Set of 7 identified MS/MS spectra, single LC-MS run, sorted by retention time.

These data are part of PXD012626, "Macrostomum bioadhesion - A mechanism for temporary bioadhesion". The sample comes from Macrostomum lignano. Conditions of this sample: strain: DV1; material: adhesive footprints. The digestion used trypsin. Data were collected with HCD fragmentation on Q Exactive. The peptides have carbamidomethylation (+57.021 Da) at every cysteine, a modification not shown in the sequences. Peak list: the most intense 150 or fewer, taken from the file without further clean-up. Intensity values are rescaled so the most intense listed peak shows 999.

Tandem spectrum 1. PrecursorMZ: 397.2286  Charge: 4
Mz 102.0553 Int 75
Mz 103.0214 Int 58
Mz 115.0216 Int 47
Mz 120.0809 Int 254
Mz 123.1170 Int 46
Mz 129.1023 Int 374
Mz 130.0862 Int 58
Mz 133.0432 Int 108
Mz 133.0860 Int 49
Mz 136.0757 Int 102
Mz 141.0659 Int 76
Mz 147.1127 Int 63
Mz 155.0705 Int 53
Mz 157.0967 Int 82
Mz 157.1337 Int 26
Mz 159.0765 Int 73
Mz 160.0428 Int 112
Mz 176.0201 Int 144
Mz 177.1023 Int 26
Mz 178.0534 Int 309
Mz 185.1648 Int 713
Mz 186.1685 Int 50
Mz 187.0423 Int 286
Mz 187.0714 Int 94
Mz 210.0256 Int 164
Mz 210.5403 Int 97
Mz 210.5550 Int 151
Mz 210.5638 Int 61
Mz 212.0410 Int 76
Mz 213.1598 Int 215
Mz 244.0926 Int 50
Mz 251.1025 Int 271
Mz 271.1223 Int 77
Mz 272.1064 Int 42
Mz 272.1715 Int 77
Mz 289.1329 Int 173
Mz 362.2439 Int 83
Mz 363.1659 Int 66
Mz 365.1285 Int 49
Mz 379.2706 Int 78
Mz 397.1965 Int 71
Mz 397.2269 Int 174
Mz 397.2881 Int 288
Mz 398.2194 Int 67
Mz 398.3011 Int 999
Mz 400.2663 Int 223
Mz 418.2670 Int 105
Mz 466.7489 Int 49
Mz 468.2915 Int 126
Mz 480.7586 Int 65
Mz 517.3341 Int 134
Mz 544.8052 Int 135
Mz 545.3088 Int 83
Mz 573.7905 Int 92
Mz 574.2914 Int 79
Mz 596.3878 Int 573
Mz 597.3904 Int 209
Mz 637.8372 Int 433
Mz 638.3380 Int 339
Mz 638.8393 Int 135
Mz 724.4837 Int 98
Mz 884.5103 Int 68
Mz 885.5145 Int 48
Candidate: VLVGEGFCKPVPRK
Reliability: 0.95
Peaks accounted for:
- 147.1127: y1
- 400.2663: y3
- 596.3878: y5
- 724.4837: y6
- 884.5103: y7
- 544.8052: y9(2+)
- 637.8372: y11(2+)
- 213.1598: b2
- 129.1023: y1-18
- 130.0862: y1-17
- 185.1648: a2
- 397.2269: parent(4+)
- 157.0967: internal VG
- 159.0765: internal GE-28
- 187.0714: internal GE
- 244.0926: internal GEG
- 289.1329: internal CK
- 365.1285: internal GFC
- 102.0553: imm E
- 120.0809: imm F
- 133.0432: imm C(cam)
- 186.1685: a2+i
- 545.3088: y9(2+)+i
- 597.3904: y5+i
- 638.3380: y11(2+)+i
- 638.8393: y11(2+)+2i
- 885.5145: y7+i

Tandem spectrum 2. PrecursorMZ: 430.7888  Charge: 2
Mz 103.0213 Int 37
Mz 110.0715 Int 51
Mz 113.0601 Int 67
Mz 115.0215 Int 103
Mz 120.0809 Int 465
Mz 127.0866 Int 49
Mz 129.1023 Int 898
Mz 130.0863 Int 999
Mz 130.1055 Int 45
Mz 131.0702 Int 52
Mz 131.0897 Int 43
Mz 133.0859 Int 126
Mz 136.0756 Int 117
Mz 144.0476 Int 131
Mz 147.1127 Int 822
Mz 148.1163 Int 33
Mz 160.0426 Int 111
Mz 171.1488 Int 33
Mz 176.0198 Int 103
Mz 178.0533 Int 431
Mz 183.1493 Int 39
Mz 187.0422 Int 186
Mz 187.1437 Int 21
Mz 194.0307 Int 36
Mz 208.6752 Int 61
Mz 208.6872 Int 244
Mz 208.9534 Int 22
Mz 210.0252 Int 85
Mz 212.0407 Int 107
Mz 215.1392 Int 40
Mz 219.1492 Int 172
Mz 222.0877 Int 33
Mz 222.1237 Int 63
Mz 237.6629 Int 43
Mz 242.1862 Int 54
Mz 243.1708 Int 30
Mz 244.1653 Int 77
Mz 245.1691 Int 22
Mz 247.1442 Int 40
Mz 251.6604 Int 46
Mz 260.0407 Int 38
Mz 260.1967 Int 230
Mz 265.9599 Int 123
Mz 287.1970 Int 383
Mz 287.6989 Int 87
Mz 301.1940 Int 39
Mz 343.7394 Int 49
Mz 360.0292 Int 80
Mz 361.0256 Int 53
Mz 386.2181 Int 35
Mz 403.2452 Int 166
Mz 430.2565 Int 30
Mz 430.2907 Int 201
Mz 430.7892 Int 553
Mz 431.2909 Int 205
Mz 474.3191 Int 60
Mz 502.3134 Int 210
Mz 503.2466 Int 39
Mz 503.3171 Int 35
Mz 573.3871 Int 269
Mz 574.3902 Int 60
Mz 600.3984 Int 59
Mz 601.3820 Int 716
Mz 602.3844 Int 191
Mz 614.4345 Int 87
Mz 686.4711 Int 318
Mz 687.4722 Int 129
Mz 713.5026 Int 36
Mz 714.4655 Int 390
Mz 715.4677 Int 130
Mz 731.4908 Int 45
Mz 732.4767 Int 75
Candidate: FVRVVLK
Reliability: 0.90
Peaks accounted for:
- 147.1127: y1
- 260.1967: y2
- 614.4345: y5
- 713.5026: y6
- 247.1442: b2
- 403.2452: b3
- 502.3134: b4
- 251.6604: b4(2+)
- 601.3820: b5
- 301.1940: b5(2+)
- 714.4655: b6
- 129.1023: y1-18
- 130.0863: y1-17
- 242.1862: y2-18
- 243.1708: y2-17
- 386.2181: b3-17
- 219.1492: a2
- 474.3191: a4
- 573.3871: a5
- 686.4711: a6
- 430.7892: parent(2+)
- 120.0809: imm F
- 130.1055: y1-18+i
- 131.0897: y1-17+i
- 148.1163: y1+i
- 431.2909: parent(2+)+i
- 503.3171: b4+i
- 574.3902: a5+i
- 602.3844: b5+i
- 687.4722: a6+i
- 715.4677: b6+i

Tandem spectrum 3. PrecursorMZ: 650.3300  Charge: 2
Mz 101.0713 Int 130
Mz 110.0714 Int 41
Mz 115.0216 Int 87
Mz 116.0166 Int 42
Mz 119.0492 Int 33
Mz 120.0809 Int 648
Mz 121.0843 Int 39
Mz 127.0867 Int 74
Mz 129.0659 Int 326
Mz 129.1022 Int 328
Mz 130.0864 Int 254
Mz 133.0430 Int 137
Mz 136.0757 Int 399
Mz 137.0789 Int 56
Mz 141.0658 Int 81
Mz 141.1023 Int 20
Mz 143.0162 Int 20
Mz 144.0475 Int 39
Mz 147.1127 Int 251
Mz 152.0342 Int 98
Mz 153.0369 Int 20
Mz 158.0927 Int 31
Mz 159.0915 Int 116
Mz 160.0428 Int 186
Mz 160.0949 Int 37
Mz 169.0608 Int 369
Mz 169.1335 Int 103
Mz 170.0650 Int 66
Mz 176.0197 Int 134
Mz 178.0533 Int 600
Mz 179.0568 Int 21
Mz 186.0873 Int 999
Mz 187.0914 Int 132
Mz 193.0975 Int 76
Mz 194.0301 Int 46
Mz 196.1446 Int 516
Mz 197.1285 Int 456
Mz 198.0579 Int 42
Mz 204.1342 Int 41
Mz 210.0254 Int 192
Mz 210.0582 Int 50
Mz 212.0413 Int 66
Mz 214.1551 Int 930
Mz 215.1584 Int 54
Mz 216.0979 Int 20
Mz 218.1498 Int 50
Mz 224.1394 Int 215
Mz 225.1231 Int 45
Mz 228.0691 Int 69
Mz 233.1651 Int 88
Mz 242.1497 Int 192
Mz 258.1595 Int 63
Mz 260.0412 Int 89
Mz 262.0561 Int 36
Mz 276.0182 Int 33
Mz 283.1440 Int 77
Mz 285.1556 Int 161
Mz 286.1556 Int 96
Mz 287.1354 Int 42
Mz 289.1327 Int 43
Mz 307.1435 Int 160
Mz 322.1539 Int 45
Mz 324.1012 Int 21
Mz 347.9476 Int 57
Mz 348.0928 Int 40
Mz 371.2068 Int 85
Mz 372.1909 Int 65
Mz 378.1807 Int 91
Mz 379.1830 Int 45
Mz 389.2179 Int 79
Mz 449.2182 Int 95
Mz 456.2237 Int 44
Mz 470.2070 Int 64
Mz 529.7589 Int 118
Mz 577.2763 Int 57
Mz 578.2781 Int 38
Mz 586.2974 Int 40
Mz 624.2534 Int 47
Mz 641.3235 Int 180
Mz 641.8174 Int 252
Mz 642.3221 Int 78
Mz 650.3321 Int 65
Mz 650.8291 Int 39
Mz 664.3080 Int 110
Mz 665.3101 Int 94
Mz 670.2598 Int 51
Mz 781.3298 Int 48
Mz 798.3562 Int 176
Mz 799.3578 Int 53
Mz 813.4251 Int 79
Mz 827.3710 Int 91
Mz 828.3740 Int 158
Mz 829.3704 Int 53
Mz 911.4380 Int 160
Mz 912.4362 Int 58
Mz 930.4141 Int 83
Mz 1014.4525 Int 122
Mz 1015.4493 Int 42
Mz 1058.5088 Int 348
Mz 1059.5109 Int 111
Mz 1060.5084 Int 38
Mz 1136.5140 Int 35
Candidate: QIFIGRDYCK
Reliability: 0.95
Peaks accounted for:
- 147.1127: y1
- 307.1435: y2
- 470.2070: y3
- 798.3562: y6
- 911.4380: y7
- 456.2237: y7(2+)
- 1058.5088: y8
- 529.7589: y8(2+)
- 586.2974: y9(2+)
- 242.1497: b2
- 389.2179: b3
- 577.2763: b9(2+)
- 129.1022: y1-18
- 130.0864: y1-17
- 289.1327: y2-18
- 781.3298: y6-17
- 224.1394: b2-18
- 225.1231: b2-17
- 371.2068: b3-18
- 372.1909: b3-17
- 813.4251: b7-17
- 1136.5140: b9-17
- 101.0713: a1
- 214.1551: a2
- 641.3235: parent-18(2+)
- 641.8174: parent-17(2+)
- 650.3321: parent(2+)
- 324.1012: internal YC
- 120.0809: imm F
- 133.0430: imm C(cam)
- 136.0757: imm Y
- 121.0843: imm F+i
- 137.0789: imm Y+i
- 215.1584: a2+i
- 642.3221: parent-17(2+)+i
- 650.8291: parent(2+)+i
- 799.3578: y6+i
- 912.4362: y7+i
- 1059.5109: y8+i
- 1060.5084: y8+2i
Probable second peptide in the scan: GQVWYSQACAK, charge 2, m/z 649.30; its peaks: b2 186.0873, y2 218.1498, b3 285.1556, y3 378.1807, y4 449.2182, y6 664.3080, y7 827.3710

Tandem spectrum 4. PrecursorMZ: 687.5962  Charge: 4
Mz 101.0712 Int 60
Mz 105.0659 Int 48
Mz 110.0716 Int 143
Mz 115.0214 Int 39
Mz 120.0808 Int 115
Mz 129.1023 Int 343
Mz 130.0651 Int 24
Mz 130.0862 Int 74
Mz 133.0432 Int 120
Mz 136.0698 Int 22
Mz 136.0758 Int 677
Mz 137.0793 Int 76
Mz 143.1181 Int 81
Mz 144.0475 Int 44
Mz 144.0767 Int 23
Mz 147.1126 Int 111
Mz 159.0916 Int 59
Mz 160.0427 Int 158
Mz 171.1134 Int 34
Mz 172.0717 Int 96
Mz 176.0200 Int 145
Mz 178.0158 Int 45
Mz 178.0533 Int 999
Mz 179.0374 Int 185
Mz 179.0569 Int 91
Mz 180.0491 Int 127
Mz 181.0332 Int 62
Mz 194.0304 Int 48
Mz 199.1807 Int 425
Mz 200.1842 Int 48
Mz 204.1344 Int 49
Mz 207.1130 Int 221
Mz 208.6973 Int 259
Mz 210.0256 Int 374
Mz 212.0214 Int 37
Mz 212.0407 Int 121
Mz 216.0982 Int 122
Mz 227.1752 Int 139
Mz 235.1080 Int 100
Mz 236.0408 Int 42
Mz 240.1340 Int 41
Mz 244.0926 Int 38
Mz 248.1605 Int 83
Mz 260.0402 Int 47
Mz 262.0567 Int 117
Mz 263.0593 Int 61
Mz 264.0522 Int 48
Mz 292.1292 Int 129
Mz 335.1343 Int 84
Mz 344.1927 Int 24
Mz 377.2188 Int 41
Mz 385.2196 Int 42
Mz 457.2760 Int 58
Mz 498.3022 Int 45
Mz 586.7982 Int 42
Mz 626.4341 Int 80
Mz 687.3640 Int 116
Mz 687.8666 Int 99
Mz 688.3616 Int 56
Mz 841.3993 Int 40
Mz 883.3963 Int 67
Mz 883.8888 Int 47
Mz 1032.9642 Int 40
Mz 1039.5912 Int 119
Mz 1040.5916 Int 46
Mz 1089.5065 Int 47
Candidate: LLSQKIEGLCGNFDSKTENDLHTK
Reliability: 0.90
Peaks accounted for:
- 147.1126: y1
- 248.1605: y2
- 385.2196: y3
- 498.3022: y4
- 586.7982: y10(2+)
- 883.3963: y15(2+)
- 1032.9642: y18(2+)
- 1089.5065: y19(2+)
- 227.1752: b2
- 129.1023: y1-18
- 130.0862: y1-17
- 199.1807: a2
- 101.0712: imm Q
- 110.0716: imm H
- 120.0808: imm F
- 133.0432: imm C(cam)
- 200.1842: a2+i

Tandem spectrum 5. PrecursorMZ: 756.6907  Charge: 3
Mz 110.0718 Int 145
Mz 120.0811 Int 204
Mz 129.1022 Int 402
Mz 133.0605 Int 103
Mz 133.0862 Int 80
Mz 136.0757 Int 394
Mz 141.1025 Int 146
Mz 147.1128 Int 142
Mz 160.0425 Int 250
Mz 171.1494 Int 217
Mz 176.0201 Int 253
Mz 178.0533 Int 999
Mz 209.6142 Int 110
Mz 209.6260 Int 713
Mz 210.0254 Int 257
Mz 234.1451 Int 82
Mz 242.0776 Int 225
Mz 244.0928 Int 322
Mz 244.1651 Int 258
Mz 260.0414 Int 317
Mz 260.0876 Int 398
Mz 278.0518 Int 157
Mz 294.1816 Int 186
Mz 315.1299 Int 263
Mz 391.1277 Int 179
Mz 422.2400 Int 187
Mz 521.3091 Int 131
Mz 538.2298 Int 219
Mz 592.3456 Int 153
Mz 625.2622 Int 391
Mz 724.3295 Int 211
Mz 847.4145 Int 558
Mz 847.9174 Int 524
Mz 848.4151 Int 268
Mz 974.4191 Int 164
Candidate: GSDMIAPPVQVAQSYVSGSCSK
Reliability: 0.90
Peaks accounted for:
- 147.1128: y1
- 234.1451: y2
- 538.2298: y5
- 625.2622: y6
- 724.3295: y7
- 974.4191: y9
- 847.4145: y16(2+)
- 260.0876: b3
- 391.1277: b4
- 129.1022: y1-18
- 242.0776: b3-18
- 294.1816: internal PPV
- 422.2400: internal PPVQ
- 521.3091: internal PPVQV
- 592.3456: internal PPVQVA
- 136.0757: imm Y
- 847.9174: y16(2+)+i
- 848.4151: y16(2+)+2i

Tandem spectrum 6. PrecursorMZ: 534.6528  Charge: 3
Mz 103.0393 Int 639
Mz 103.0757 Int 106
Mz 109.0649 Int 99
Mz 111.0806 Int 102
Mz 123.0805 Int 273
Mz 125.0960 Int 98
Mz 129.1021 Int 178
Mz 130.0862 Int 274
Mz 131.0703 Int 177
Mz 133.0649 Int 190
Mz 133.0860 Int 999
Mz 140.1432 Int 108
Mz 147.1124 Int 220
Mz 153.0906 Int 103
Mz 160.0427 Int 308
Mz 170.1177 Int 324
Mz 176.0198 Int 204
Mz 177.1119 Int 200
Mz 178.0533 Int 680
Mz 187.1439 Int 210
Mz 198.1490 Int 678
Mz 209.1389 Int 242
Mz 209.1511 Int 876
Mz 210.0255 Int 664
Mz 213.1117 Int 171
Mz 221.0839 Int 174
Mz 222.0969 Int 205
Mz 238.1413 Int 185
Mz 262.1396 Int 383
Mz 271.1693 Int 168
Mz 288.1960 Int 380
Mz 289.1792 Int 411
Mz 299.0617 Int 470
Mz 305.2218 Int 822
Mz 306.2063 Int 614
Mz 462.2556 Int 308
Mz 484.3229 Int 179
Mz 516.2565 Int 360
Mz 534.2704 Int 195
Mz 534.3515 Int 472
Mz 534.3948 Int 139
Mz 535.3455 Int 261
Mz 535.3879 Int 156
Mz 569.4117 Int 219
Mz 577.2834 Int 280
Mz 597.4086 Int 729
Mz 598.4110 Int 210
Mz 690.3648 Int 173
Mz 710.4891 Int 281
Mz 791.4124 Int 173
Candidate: LRITLLTTLDSIDK
Reliability: 0.99
Peaks accounted for:
- 147.1124: y1
- 262.1396: y2
- 462.2556: y4
- 577.2834: y5
- 690.3648: y6
- 791.4124: y7
- 484.3229: b4
- 597.4086: b5
- 710.4891: b6
- 129.1021: y1-18
- 130.0862: y1-17
- 569.4117: a5
- 598.4110: b5+i

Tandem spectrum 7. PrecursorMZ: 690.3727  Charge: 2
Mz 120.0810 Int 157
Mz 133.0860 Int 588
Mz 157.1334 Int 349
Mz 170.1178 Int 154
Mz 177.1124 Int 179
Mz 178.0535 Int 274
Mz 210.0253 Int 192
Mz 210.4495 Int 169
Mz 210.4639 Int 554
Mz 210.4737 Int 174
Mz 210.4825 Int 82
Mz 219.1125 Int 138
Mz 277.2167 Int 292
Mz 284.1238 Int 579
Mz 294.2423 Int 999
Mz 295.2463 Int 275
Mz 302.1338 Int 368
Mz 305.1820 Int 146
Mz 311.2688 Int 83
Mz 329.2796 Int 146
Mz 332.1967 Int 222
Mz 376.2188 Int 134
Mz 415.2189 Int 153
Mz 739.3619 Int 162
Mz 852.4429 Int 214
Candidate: DSVLLLFTDASAK
Reliability: 0.95
Peaks accounted for:
- 305.1820: y3
- 376.2188: y4
- 739.3619: y7
- 852.4429: y8
- 302.1338: b3
- 415.2189: b4
- 284.1238: b3-18
- 120.0810: imm F